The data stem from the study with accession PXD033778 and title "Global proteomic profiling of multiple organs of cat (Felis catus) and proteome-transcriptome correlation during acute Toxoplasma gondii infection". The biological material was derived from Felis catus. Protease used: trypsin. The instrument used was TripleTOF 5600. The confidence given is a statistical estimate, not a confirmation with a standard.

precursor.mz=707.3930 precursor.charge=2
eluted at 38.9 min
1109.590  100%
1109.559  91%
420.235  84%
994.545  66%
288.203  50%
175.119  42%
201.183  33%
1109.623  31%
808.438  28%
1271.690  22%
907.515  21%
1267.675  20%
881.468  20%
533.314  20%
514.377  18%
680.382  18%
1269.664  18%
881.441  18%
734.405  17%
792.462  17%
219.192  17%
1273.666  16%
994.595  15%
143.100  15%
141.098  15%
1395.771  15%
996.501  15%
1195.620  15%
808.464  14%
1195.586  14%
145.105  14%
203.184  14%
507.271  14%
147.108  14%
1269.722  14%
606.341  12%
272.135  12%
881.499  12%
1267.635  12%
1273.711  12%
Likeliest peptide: (+304.21)-DLFQVAFNR [0.99]
Modifications: an iTRAQ 8-plex tag on the N-terminus
Formula: C58[13C]7H100N17[15N]O17
Explained intensity: 34%
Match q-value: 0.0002
Source protein: AAA+ ATPase domain-containing protein (DYNC1H1, A0ABI7XU61)
Residues: 3862-3870
Residues the ladder does not order: A6-N8
Peak identities:
1109.590  100% ?
1109.559  91% ?
420.235  84% b1
994.545  66% y8
288.203  50% ?
175.119  42% y1
201.183  33% ?
1109.623  31% ?
808.438  28% ?
1271.690  22% ?
907.515  21% b5
1267.675  20% ?
881.468  20% y7
533.314  20% b2
514.377  18% ?
680.382  18% b3
1269.664  18% ?
881.441  18% ?
734.405  17% y6
792.462  17% ?
219.192  17% ?
1273.666  16% ?
994.595  15% ?
143.100  15% ?
141.098  15% ?
1395.771  15% ?
996.501  15% ?
1195.620  15% ?
808.464  14% b4
1195.586  14% ?
145.105  14% ?
203.184  14% ?
507.271  14% y4
147.108  14% ?
1269.722  14% ?
606.341  12% y5
272.135  12% y2-NH3
881.499  12% ?
1267.635  12% ?
1273.711  12% ?